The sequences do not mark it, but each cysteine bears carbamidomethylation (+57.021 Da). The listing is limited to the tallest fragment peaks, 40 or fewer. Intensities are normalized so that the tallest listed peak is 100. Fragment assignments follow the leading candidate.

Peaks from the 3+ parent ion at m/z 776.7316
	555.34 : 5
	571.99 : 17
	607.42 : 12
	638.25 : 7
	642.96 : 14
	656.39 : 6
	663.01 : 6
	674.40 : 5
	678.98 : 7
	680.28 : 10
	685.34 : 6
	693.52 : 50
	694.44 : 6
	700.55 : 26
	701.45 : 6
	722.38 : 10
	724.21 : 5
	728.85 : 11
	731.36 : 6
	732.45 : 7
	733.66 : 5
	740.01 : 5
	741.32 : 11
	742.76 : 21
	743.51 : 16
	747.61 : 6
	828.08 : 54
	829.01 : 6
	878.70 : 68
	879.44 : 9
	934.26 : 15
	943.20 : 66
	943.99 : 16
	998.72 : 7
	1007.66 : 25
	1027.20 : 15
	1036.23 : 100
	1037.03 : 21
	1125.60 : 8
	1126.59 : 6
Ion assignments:
571.99 → y9²⁺
607.42 → y10²⁺ +A
642.96 → y11²⁺ +A
693.52 → y12²⁺ +T
742.76 → y13²⁺ +V
828.08 → y15²⁺ +IG
878.70 → y16²⁺ +T
1007.66 → y18²⁺ +EE
1036.23 → y19²⁺ +G
728.85 → y20³⁺ +I
674.40 → b7
1125.60 → y9-NH3
1027.20 → y19-H2O²⁺
656.39 → b7-H2O
943.20 → y17²⁺ or b19²⁺
1126.59 → y9-NH3 iso1
Suggested sequence: SGIGEETIGVTAAPQSEEQLRR
ID confidence: 90%
PTMs: none; Molecular formula: C96H162N30O37; Source protein: Protein kinase (TCDM_00860, V5BAT3); Location: 378-399; Species: Trypanosoma cruzi; Precursor neutral mass: 2327.173 Da; Order not fixed by the main ion series: S1-G2, I8-G9, P14-R22

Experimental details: Sample species: Trypanosoma cruzi Dm28c. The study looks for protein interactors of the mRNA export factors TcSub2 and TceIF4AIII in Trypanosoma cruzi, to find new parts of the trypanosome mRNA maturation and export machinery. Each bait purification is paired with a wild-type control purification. Sample details: strain: Dm28c; treatment: pull-down bait TcSub2. Digestion: trypsin. Acquired on LTQ Orbitrap XL ETD. Fragment masses are of low resolution, good to about 0.5 m/z.